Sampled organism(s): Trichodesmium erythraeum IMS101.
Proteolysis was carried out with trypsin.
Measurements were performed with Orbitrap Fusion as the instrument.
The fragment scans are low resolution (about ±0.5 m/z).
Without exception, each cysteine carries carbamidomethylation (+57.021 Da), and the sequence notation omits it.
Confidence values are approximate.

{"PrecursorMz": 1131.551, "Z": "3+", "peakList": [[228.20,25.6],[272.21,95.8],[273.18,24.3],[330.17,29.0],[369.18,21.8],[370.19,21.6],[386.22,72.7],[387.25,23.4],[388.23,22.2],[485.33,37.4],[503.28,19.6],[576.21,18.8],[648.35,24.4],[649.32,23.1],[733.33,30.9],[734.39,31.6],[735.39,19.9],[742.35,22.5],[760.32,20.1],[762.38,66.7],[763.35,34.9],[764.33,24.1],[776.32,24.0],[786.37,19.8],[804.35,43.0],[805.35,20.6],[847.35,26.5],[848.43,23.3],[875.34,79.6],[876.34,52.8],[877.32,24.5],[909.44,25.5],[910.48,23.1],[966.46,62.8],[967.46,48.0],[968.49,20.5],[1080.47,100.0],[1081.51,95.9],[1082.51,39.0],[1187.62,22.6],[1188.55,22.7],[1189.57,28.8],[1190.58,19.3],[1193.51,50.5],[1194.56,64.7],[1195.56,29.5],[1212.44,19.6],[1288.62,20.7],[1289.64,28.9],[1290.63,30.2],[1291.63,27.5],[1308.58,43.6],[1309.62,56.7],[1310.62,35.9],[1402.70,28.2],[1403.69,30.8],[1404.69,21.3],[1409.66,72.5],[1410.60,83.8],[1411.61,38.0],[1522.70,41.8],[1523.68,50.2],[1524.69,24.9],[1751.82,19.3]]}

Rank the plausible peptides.
AAEYMTHAPNGSINSVGGIITDINGFNYVNPR
Estimated probability: 99%

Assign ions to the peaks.
386.22 y3 +NPR | 485.33 y4 +V | 648.35 y5 +Y | 762.38 y6 +N | 909.44 y7 +F | 966.46 y8 +G | 1080.47 y9 +N | 1193.51 y10 +I | 1308.58 y11 +D | 1409.66 y12 +T | 1522.70 y13 +I | 804.35 b7 | 875.34 b8 +A | 369.18 y3-NH3 | 1290.63 y11-H2O | 786.37 b7-H2O | 1212.44 b12-H2O | 776.32 a7 | 272.21 y2 or b3 | 847.35 a8 or y15 2+ | 387.25 y3 M+1 | 763.35 y6 M+1 | 805.35 b7 M+1 | 876.34 b8 M+1 | 967.46 y8 M+1

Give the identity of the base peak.
The signal at m/z 1080.47 is annotated y9: the last 9 residues (NGFNYVNPR), charge 1+.